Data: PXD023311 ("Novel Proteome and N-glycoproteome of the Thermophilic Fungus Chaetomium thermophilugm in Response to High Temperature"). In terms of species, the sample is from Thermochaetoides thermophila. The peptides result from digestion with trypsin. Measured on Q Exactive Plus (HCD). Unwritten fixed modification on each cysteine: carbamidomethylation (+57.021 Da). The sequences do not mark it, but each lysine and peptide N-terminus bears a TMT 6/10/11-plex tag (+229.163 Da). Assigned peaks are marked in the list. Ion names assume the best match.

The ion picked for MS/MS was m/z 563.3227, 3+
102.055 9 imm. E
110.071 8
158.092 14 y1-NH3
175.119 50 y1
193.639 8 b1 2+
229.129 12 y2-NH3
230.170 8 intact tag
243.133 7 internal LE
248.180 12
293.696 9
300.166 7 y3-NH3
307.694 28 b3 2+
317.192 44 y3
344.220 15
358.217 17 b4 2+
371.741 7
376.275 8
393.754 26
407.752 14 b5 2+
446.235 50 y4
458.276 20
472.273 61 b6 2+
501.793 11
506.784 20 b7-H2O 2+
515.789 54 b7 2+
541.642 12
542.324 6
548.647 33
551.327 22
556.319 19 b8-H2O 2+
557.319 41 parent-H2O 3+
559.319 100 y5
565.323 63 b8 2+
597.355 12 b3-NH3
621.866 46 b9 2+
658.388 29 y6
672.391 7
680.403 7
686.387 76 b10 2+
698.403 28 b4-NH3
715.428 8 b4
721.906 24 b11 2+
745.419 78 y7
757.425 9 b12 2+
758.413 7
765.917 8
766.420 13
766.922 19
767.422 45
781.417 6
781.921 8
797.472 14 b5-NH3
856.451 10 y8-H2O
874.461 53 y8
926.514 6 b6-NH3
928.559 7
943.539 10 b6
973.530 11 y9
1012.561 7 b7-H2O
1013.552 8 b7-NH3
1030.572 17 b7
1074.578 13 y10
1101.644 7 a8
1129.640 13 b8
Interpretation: RVETVESVLEAAR (firm, 99%)
Modified residues: only the fixed ones
Explained intensity: 78%
Bonds covered: 11 of 12
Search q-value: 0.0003
From protein: biotin synthase (CTHT_0019570, G0S341)
Residues: 101-113
Measured neutral mass: 1686.946 Da
Residues the ladder does not order: V2-E3